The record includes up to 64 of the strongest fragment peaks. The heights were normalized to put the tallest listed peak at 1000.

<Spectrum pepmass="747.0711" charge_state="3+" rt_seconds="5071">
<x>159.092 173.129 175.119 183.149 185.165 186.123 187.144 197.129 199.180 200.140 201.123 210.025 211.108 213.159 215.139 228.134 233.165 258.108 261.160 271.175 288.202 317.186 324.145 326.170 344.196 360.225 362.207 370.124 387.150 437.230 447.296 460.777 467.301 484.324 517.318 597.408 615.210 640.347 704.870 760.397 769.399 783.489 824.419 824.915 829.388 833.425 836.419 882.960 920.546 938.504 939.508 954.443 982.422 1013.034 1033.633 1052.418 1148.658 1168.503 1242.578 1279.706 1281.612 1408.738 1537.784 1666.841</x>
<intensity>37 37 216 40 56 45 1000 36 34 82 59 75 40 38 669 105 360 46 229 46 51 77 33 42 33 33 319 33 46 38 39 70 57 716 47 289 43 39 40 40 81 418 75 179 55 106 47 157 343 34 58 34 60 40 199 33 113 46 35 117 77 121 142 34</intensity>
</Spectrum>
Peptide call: TLFIVQEEMDLHWIPVIR
Match probability: 99%
Modified residues: none | Formula: C105H163N25O27S | Theoretical neutral mass: 2238.1871 Da | Backbone bonds with an ion: 15 of 17 | Order not shown by the fragments: T1-L2, P15-V16
Annotation: imm. W (159.092), y1 (175.119), internal-IV-CO (185.165), a2 (187.144), b2-H2O (197.129), internal-VQ-CO (200.140), internal-IV (213.159), b2 (215.139), internal-VQ (228.134), internal-LF-CO (233.165), internal-QE (258.108), internal-LF (261.160), y2-NH3 (271.175), y2 (288.202), internal-HW (324.145), b3-H2O (344.196), b3 (362.207), internal-QEE (387.150), internal-LHW (437.230), y7^2 (460.777), y4-NH3 (467.301), y4 (484.324), y8^2 (517.318), y5 (597.408), y10^2 (640.347), y11^2 (704.870), y12-H2O^2 (760.397), y12^2 (769.399), y6 (783.489), y13-H2O^2 (824.419), y13-NH3^2 (824.915), y13^2 (833.425), y14^2 (882.960), y7 (920.546), y15^2 (939.508), y16^2 (1013.034), y8 (1033.633), y9 (1148.658), y10 (1279.706), y11 (1408.738), y12 (1537.784)

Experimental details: This sample is of Dreissena polymorpha origin. Proteins were digested with trypsin. The data come from Q Exactive.